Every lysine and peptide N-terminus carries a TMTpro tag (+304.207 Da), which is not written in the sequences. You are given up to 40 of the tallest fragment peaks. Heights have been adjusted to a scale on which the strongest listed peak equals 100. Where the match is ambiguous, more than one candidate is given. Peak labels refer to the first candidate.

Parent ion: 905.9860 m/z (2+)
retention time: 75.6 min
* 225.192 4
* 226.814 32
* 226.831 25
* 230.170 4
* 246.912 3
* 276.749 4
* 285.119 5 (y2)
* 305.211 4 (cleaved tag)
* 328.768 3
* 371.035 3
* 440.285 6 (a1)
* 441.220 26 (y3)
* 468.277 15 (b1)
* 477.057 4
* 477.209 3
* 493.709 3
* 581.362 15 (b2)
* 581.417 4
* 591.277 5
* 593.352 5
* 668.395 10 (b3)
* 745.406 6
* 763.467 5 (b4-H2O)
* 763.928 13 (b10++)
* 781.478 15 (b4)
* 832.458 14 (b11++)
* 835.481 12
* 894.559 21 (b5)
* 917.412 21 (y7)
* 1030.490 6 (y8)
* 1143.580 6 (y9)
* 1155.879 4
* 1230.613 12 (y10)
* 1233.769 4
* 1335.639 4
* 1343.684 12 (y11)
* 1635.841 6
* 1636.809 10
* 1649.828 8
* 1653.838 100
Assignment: YLSLLPYTDRHQ(deam) (very high, 99%)
Modified residues: deamidation on Q12 | Monoisotopic mass: 1809.9586 Da | Mass error: -0.6 ppm | Intensity explained: 45% | Bonds covered: 8 of 11 | Neutral mass: 1809.957 Da

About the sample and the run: Proteolysis was carried out with trypsin. Run on Orbitrap Fusion Lumos.